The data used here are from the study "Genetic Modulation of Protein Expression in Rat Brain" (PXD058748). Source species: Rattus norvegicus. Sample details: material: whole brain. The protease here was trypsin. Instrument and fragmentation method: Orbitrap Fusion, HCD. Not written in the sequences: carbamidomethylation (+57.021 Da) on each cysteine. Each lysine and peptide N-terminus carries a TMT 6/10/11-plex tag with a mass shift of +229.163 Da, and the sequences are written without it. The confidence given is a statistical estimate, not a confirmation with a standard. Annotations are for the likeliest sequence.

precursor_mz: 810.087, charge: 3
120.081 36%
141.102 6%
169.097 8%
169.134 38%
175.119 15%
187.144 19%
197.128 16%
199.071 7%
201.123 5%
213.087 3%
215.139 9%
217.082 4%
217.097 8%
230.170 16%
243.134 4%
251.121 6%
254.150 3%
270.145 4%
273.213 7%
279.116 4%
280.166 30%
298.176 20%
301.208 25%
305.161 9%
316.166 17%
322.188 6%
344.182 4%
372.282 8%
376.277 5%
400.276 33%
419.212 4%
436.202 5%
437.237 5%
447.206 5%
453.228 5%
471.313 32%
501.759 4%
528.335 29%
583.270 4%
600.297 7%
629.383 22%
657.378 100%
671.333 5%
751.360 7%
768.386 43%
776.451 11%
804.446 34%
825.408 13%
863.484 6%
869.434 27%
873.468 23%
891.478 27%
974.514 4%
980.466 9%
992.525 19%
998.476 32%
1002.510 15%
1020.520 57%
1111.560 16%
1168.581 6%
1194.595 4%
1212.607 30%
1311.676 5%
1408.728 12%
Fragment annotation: y1 +R (175.119), y2 +F (322.188), y3 +M (453.228), y4 +F (600.297), y5 +A (671.333), y6 +P (768.386), y7 +T (869.434), y8 +E (998.476), y9 +L (1111.560), y10 +T (1212.607), y11 +V (1311.676), y12 +P (1408.728), b1 +A (301.208), b2 +V (400.276), b3 +A (471.313), b4 +G (528.335), b5 +E (657.378), b6 +F (804.446), b7 +S (891.478), b8 +E (1020.520), y2-NH3 (305.161), y3-NH3 (436.202), y4-NH3 (583.270), y6-NH3 (751.360), y8-H2O (980.466), y10-H2O (1194.595), b7-H2O (873.468), b8-H2O (1002.510), a1 (273.213), a2 (372.282), a5 (629.383), a6 (776.451), a7 (863.484), a8 (992.525), int. PA-CO (141.102), int. PA (169.097), int. PV-CO (169.134), int. TL-CO (187.144), int. PV (197.128), int. SE-H2O (199.071), int. VT (201.123), int. TL (215.139), int. SE (217.082), int. LE (243.134), int. FM-CO (251.121), int. TPA (270.145), int. FM (279.116), int. PVT-H2O (280.166), int. PVT (298.176), int. PAF (316.166), int. TLE (344.182), int. PAFM (447.206), imm. F (120.081), intact tag (230.170)
Best match: AVAGEFSEPVTLETPAFMFR [confident]
Modifications: only the fixed ones
Cleavages seen: 19 of 19
Protein match: Fibronectin type III and SPRY domain-containing protein 1 (Fsd1, A0A9K3Y875)
Measured neutral mass: 2427.239 Da